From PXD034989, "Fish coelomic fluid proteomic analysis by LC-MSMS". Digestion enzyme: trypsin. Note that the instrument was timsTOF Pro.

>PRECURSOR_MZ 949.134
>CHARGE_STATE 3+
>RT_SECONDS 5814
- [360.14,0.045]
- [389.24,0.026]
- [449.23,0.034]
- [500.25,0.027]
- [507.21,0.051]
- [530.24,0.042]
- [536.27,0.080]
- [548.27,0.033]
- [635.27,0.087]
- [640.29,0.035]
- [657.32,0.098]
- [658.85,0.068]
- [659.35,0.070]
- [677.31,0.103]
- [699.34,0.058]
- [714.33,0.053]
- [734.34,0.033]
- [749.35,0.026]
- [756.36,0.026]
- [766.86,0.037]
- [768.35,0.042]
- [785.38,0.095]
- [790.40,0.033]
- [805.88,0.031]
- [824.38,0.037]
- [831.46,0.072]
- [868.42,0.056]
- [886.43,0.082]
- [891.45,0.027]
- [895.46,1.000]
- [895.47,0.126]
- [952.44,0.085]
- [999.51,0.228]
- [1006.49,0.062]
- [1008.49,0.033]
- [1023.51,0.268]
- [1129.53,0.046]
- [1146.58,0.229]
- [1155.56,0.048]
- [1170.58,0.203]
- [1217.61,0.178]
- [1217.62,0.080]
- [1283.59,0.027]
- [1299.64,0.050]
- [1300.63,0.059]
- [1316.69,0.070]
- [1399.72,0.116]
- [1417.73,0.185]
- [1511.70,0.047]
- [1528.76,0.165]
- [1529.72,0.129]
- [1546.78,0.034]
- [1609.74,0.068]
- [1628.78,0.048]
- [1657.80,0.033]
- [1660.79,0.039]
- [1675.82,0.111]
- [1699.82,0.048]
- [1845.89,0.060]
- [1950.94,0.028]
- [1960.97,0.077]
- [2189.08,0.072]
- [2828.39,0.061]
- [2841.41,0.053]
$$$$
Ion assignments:
m/z 360.14: internal TEE
m/z 389.24: y3
m/z 507.21: internal TEEF
m/z 536.27: y4
m/z 640.29: b6-NH3
m/z 657.32: b6
m/z 699.34: y5
m/z 749.35: internal PVYM[Oxidation]EL
m/z 756.36: y12-H2O²⁺
m/z 768.35: b7-NH3
m/z 785.38: b7
m/z 805.88: y13-H2O²⁺
m/z 831.46: y7-CH4SO
m/z 868.42: b8-H2O
m/z 886.43: b8
m/z 895.46: y7
m/z 999.51: b9
m/z 1006.49: y8-NH3
m/z 1023.51: y8
m/z 1146.58: b10
m/z 1170.58: y9
m/z 1217.61: b11
m/z 1299.64: y10
m/z 1300.63: y10 M+1
m/z 1316.69: b12
m/z 1399.72: b13-H2O
m/z 1417.73: b13
m/z 1511.70: y12-H2O
m/z 1528.76: b14-H2O
m/z 1529.72: y12
m/z 1546.78: b14
m/z 1628.78: y13
m/z 1657.80: b15-H2O
m/z 1675.82: b15
m/z 1699.82: y14
m/z 1950.94: b17
m/z 2189.08: y18
Top candidate: LSDNNIQTIFAVTEEFQPVYM[Oxidation]ELK
Estimated confidence: confident, 99%
Modifications: oxidation on M21
Elemental formula: C128H197N29O42S
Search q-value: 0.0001
Order not fixed by the main ion series: L1-I6, P18-V19, E22-K24